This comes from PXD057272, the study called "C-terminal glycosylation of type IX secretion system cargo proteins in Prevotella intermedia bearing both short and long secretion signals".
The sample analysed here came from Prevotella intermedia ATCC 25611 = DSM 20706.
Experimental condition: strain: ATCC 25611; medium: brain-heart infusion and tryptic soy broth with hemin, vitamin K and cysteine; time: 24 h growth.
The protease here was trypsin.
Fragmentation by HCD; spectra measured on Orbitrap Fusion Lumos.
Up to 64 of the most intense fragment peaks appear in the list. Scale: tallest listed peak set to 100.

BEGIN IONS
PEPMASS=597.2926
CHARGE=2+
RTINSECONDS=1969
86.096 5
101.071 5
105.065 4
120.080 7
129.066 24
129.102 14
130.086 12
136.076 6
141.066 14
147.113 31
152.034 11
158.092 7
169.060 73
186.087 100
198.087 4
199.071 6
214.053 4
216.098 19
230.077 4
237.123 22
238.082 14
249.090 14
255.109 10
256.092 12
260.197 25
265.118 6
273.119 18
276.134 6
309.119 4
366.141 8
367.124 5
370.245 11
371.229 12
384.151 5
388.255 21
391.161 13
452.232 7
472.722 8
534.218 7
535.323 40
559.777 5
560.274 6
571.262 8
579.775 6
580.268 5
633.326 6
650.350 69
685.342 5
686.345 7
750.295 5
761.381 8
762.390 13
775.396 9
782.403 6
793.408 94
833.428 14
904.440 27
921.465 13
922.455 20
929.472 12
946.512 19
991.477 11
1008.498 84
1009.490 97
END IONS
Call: GQSQE[Methyl]DFQLK (prob. 0.90)
Mods: methylation on E5; Calculated mass: 1192.5724 Da; Intensity explained: 67%; Cleavages seen: 8 of 9; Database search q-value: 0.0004
Explained peaks:
- 86.096: immonium L/I
- 101.071: immonium Q
- 120.080: immonium F
- 129.102: y(1)-H2O
- 130.086: y(1)-NH3
- 147.113: y(1)
- 158.092: a(2)
- 169.060: b(2)-NH3
- 186.087: b(2)
- 198.087: int QS-H2O
- 216.098: int QS
- 255.109: b(3)-H2O
- 256.092: b(3)-NH3
- 260.197: y(2)
- 273.119: b(3)
- 276.134: int FQ
- 370.245: y(3)-H2O
- 371.229: y(3)-NH3
- 384.151: b(4)-NH3
- 388.255: y(3)
- 391.161: int DFQ
- 452.232: y(7)-H2O 2+
- 534.218: int QE[Methyl]DF
- 535.323: y(4)
- 559.777: y(9)-H2O 2+
- 560.274: y(9)-NH3 2+
- 633.326: y(5)-NH3
- 650.350: y(5)
- 775.396: y(6)-H2O
- 793.408: y(6)
- 904.440: y(7)-NH3
- 921.465: y(7)
- 991.477: y(8)-NH3
- 1008.498: y(8)